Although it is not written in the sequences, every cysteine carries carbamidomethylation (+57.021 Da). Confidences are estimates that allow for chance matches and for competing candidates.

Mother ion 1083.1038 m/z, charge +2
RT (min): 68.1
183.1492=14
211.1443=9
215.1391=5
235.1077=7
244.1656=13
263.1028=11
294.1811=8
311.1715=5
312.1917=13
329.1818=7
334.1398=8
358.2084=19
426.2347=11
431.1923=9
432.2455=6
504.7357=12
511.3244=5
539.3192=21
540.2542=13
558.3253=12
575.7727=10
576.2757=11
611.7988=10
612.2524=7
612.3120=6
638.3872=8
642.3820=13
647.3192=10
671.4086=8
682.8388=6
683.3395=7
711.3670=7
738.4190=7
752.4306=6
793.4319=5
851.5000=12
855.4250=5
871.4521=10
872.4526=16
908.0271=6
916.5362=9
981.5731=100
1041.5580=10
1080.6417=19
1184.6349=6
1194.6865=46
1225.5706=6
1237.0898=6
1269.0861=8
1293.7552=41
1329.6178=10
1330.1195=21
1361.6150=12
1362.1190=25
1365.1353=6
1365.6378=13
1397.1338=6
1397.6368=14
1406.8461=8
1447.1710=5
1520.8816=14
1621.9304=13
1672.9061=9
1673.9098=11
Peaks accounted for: y2 at 244.17, y3 at 358.21, y5 at 558.33, y6 at 671.41, y9 at 981.57, y10 at 1080.64, y11 at 1194.69, y12 at 1293.76, y13 at 1406.85, y14 at 1520.88, y15 at 1621.93, y17^2 at 916.54, b2 at 263.10, b3 at 334.14, b4 at 431.19, b8 at 872.45, b11 at 1184.63, y14-NH3^2 at 752.43, y17-NH3^2 at 908.03, b8-NH3 at 855.43, a2 at 235.11, int PI-CO at 183.15, int PI at 211.14, int IT at 215.14, int PIT-H2O at 294.18, int NVP at 311.17, int PIT at 312.19, int ITN at 329.18, int PITN at 426.23, int PITNL at 539.32, int PITNLV at 638.39
Putative IDs:
* DFAPITNLVNVPNVLTVNPK (prob. 99%)
Chemical formula: C99H161N25O29 | Calculated monoisotopic mass: 2164.1892 Da | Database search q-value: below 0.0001 | Measured neutral mass: 2164.193 Da | Stretches of unproven order: D1-F2, P12-V14, T16-V17, P19-K20

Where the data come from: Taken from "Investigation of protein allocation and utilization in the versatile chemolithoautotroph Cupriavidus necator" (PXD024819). This sample is of Cupriavidus necator H16 origin. Digested with trypsin. Acquisition: HCD on Q Exactive HF.